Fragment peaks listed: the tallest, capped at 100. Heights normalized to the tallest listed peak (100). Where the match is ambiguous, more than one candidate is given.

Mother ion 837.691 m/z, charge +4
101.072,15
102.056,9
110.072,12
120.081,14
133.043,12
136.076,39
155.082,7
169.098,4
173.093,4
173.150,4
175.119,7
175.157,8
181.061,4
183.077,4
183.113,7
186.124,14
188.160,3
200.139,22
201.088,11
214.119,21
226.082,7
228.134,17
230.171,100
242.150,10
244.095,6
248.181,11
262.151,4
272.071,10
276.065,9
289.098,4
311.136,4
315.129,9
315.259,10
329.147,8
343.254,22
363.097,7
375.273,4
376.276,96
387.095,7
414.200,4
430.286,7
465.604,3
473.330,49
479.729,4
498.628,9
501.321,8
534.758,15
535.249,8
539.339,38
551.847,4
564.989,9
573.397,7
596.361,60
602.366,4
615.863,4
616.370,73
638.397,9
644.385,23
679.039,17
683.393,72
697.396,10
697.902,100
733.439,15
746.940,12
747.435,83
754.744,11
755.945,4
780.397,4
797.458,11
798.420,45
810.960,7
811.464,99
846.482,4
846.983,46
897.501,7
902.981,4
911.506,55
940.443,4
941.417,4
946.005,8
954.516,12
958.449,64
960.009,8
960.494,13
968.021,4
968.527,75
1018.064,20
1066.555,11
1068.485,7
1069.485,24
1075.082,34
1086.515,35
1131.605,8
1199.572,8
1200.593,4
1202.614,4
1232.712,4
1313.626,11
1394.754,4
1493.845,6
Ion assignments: y1+ = 376.276 | y2+ = 539.339 | y3+ = 596.361 | y4+ = 683.393 | y5+ = 798.420 | y6+ = 958.449 | y6++ = 479.729 | y7+ = 1086.515 | y9+ = 1313.626 | b1+ = 343.254 | b2+ = 430.286 | b4+ = 644.385 | b5++ = 501.321 | b6++ = 551.847 | b7++ = 616.370 | b8++ = 697.902 | b9++ = 747.435 | b10++ = 811.464 | b11++ = 846.983 | b12++ = 911.506 | b13++ = 968.527 | b14++ = 1018.064 | b15++ = 1075.082 | y6-H2O+ = 940.443 | y6-NH3+ = 941.417 | y7-NH3+ = 1069.485 | y7-H2O++ = 534.758 | y7-NH3++ = 535.249 | b12-NH3++ = 902.981 | b13-NH3++ = 960.009 | a1+ = 315.259 | internal-AE-CO = 173.093 | internal-AE-H2O = 183.077 | internal-NV-CO = 186.124 | internal-VQ-CO = 200.139 | internal-AE = 201.088 | internal-NV = 214.119 | internal-EN-H2O = 226.082 | internal-VQ = 228.134 | internal-IQ = 242.150 | internal-EN = 244.095 | internal-C[+57.0215]D = 276.065 | internal-QC[+57.0215] = 289.098 | internal-QAE-H2O = 311.136 | internal-AEN = 315.129 | internal-QAE = 329.147 | internal-C[+57.0215]DS = 363.097 | internal-AENV = 414.200 | Q immonium = 101.072 | E immonium = 102.056 | C(cam) immonium = 133.043 | Y immonium = 136.076 | whole tag = 230.171
Possible sequences:
1. [+229.1629]-LSVDK[+229.1629]TEYVQAENVNIQC[+57.0215]DSGYK[+229.1629] (99%)
Modifications: a TMT 6/10/11-plex tag on the N-terminus, a TMT 6/10/11-plex tag on K5, carbamidomethylation on C18 and a TMT 6/10/11-plex tag on K23
Chemical formula: C137[13C]12H238N33[15N]3O48S
Matched intensity: 79%
Protein's organism: Felis catus
Order taken from the database: V3-D4

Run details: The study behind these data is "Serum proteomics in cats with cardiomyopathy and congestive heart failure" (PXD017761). Derived from Felis catus. The study looks for serum protein biomarkers of feline primary cardiomyopathy with congestive heart failure. Serum from cats with cardiomyopathy and congestive heart failure, cats with asymptomatic cardiomyopathy and healthy cats was compared by TMT-based quantitative proteomics. Each run is a TMT sixplex pool of five samples plus a pooled internal standard. Sample details: material: serum. Proteins were proteolysed with trypsin. Run on Q Exactive.